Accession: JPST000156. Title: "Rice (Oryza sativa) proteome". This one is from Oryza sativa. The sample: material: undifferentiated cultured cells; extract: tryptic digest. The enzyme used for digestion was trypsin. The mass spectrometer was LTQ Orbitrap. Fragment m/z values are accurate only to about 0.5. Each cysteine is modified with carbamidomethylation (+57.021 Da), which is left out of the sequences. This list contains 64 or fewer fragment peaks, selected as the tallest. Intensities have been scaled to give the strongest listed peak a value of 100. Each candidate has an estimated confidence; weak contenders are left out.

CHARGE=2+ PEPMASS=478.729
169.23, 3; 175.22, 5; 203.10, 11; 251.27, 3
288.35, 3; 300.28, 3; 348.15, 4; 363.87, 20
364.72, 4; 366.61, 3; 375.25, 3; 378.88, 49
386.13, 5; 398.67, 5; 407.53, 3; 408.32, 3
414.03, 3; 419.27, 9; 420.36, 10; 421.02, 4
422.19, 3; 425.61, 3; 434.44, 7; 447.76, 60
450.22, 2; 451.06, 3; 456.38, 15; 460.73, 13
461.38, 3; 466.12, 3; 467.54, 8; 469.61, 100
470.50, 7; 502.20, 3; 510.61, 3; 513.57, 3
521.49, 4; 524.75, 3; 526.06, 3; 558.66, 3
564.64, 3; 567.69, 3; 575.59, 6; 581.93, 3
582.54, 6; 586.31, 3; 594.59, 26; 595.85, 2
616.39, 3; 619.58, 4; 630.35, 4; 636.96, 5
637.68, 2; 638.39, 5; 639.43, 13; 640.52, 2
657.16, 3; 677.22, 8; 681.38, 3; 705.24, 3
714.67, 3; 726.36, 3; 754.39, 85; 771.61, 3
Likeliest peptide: TTDGYMLR
Estimated probability: 99%
Formula: C40H65N11O14S | Share of listed intensity explained: 38%
Peak annotations: {"288.35": "y2", "419.27": "y3", "639.43": "y5", "754.39": "y6", "203.10": "b2", "375.25": "b4", "300.28": "b3-H2O", "469.61": "prec-H2O²⁺", "640.52": "y5 13C"}